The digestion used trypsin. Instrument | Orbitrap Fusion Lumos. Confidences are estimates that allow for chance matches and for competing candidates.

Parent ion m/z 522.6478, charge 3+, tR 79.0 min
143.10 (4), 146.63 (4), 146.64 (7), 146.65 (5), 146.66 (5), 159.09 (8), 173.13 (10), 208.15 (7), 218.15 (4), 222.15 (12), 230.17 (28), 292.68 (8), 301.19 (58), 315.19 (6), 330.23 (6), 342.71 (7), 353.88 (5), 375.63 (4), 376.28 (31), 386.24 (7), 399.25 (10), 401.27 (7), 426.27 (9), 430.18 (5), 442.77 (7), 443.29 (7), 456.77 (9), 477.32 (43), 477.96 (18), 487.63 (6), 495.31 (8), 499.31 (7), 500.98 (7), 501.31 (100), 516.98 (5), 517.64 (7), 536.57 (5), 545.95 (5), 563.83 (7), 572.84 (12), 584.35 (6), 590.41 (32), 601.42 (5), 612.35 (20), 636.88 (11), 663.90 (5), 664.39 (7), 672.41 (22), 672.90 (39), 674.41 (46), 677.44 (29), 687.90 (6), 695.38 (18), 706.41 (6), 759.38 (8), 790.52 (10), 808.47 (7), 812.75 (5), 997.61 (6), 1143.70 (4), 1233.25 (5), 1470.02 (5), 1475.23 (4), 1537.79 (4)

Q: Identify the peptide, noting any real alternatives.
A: (tmt)-GRWM(ox)LSLTK(tmt)
Certainty: very high

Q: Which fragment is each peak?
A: 376.28 y1, 477.32 y2, 590.41 y3, 677.44 y4, 790.52 y5, 443.29 b2, 222.15 b2(2+), 315.19 b3(2+), 426.27 b2-NH3, 612.35 b3-NH3, 759.38 b4-NH3, 501.31 precursor-CH4SO(3+), 159.09 Imm-W, 230.17 whole tag

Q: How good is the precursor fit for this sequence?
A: The m/z should be 522.6461 in theory, so the error is +3.2 ppm.

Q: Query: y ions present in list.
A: y1, y2, y3, y4 and y5.

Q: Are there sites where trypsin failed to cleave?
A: 1 missed: after R2.

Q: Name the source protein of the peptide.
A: 2',3'-cyclic-nucleotide 3'-phosphodiesterase (Cnp, P16330), residues 377 to 385.